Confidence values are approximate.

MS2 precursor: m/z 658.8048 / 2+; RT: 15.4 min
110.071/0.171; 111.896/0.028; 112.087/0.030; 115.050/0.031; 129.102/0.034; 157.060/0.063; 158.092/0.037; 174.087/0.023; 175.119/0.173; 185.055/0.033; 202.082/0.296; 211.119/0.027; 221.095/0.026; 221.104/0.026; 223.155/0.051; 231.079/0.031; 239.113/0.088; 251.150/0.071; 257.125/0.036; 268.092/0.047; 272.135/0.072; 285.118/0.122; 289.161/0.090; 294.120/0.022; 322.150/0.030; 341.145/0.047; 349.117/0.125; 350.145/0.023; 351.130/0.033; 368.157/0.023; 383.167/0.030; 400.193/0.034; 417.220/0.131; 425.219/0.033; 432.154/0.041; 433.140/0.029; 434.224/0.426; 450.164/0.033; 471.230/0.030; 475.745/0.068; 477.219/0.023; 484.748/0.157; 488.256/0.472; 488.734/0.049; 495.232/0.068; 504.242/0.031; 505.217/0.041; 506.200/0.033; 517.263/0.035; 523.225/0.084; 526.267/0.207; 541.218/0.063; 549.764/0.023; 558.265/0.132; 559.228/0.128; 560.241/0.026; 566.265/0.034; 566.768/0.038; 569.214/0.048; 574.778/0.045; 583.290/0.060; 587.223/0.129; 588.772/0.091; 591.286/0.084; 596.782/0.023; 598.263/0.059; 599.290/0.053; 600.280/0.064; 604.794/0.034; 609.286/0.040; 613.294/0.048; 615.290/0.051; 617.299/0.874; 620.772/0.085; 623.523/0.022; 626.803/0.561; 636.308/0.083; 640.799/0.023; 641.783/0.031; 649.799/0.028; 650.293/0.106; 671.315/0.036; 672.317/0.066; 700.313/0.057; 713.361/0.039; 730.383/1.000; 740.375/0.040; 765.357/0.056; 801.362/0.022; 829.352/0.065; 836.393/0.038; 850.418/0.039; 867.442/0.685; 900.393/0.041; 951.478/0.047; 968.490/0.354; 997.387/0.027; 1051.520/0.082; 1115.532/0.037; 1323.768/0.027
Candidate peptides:
  SNM[+15.9949]THLEAQNR	99%
Mods: oxidation on M3
Chemical formula: C51H85N19O20S
Monoisotopic mass: 1315.5939 Da
Mass error: +0.9 ppm
Bonds covered: 10 of 10
Protein match: PDZ and LIM domain protein 1 (PDLIM1, O00151)
Residues: 59-69
Marked peaks: 110.071 = imm H | 112.087 = imm R-NH3 | 158.092 = y1-NH3 | 174.087 = a2 | 175.119 = y1 | 185.055 = b2-NH3 | 202.082 = b2 | 211.119 = internal TH-CO | 221.104 = internal TH-H2O | 223.155 = internal HL-CO | 239.113 = internal TH | 251.150 = internal HL | 272.135 = y2-NH3 | 285.118 = b3-CH4SO | 289.161 = y2 | 349.117 = b3 | 400.193 = y3-NH3 | 417.220 = y3 | 425.219 = y7-H2O^2 | 432.154 = b4-H2O | 433.140 = b4-NH3 | 434.224 = y7^2 | 450.164 = b4 | 471.230 = y4-NH3 | 475.745 = y8-H2O^2 | 484.748 = y8^2 | 488.256 = y4 | 523.225 = b5-CH4SO | 526.267 = y9-CH4SO^2 | 558.265 = y9^2 | 559.228 = a5 | 569.214 = b5-H2O | 583.290 = y10-CH4SO^2 | 587.223 = b5 | 599.290 = y5-H2O | 615.290 = y10^2 | 617.299 = y5 | 626.803 = p-CH4SO^2 | 636.308 = b6-CH4SO | 649.799 = p-H2O^2 | 650.293 = p-NH3^2 | 672.317 = a6 | 700.313 = b6 | 713.361 = y6-NH3 | 730.383 = y6 | 829.352 = b7 | 836.393 = b8-CH4SO | 850.418 = y7-NH3 | 867.442 = y7 | 900.393 = b8 | 968.490 = y8 | 1051.520 = y9-CH4SO | 1115.532 = y9

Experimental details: The sample was sourced from Homo sapiens. Sample conditions: clinical group: histologically normal; time: adult; material: platelets; extract: SDS-PAGE gel protein fractionation; method: gel fractionation, LTQ Orbitrap Elite; fraction: 16. Fragmentation was carried out by HCD.